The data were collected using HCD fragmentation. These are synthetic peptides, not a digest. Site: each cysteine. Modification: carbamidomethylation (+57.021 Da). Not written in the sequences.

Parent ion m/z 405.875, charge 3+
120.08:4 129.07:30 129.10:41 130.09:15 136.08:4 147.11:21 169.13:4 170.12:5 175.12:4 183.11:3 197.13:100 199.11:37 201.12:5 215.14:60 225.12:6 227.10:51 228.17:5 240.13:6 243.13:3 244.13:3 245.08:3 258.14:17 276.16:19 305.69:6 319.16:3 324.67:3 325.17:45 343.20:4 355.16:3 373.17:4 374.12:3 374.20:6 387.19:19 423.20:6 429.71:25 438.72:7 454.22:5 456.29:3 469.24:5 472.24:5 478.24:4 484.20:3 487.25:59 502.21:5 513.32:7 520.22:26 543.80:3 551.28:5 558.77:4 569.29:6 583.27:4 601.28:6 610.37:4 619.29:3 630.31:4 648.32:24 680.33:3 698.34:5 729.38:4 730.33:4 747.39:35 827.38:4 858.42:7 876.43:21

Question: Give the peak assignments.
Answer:
y1 +K 147.11
y2 +E 276.16
y4 +DE 520.22
y5 +K 648.32
y5^2 324.67
y6 +V 747.39
y6^2 374.20
y7 +E 876.43
y7^2 438.72
y8^2 +P 487.25
y8^3 325.17
b2 +EI 243.13
y1-H2O 129.10
y1-NH3 130.09
y2-H2O 258.14
y3-H2O 387.19
y4-H2O 502.21
y5-H2O 630.31
y6-H2O 729.38
y7-H2O 858.42
y7-H2O^2 429.71
y8-H2O^2 478.24
b2-H2O 225.12
a2 215.14
int(PE-CO) 199.11
int(PE) 227.10
int(VK) 228.17
int(KD) 244.13
int(DE) 245.08
int(VKD) 343.20
int(KDE-H2O) 355.16
int(KDE) 373.17
int(DEE) 374.12
int(EVKD) 472.24
int(PEVKD) 569.29
int(PEVKDE) 698.34

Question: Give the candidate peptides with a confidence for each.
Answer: EIPEVKDEEK 0.99